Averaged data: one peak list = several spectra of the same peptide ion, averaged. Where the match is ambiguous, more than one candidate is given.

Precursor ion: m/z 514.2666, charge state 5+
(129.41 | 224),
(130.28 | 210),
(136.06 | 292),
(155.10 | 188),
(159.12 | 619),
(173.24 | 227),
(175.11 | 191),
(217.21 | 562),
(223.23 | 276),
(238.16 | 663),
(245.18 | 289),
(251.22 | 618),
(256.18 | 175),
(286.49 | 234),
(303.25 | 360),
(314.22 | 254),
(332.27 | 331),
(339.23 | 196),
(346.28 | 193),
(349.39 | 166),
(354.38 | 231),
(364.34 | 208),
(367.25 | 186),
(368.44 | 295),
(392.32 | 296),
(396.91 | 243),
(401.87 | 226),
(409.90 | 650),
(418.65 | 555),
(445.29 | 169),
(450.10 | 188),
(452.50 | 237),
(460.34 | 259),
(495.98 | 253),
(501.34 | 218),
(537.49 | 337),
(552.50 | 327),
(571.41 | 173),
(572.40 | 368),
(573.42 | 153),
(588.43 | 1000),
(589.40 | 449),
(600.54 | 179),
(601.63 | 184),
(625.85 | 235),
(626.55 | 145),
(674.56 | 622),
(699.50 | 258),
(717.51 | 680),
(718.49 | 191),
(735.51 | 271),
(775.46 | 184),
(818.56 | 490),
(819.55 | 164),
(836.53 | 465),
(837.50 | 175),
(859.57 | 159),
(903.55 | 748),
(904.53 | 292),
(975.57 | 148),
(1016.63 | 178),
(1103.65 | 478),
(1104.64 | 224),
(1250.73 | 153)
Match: HILHAYTPGTEPFSLWEGLDRK - 99%
Modifications: none; Order taken from the database: H1-I2, P8-G9, T10-E11, G18-D20, R21-K22
Peak labels:
m/z 136.06: immonium Y
m/z 159.12: immonium W
m/z 223.23: a2
m/z 251.22: b2
m/z 303.25: y2
m/z 346.28: b3-H2O
m/z 364.34: b3
m/z 368.44: b6++
m/z 450.10: y11+++
m/z 452.50: y7++
m/z 495.98: b9++
m/z 501.34: b4
m/z 552.50: y9++
m/z 571.41: y5-NH3
m/z 572.40: b5
m/z 573.42: b5 iso1
m/z 588.43: y5
m/z 589.40: y5 iso1
m/z 674.56: y11++
m/z 699.50: y6-H2O
m/z 717.51: y6
m/z 718.49: y6 iso1
m/z 735.51: b6
m/z 836.53: b7
m/z 837.50: b7 iso1
m/z 903.55: y7
m/z 904.53: y7 iso1
m/z 1016.63: y8
m/z 1103.65: y9
m/z 1104.64: y9 iso1
m/z 1250.73: y10

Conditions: The material is from Zea mays. The fragmentation method was HCD. Low-resolution MS/MS; allow 0.5 m/z on fragment masses.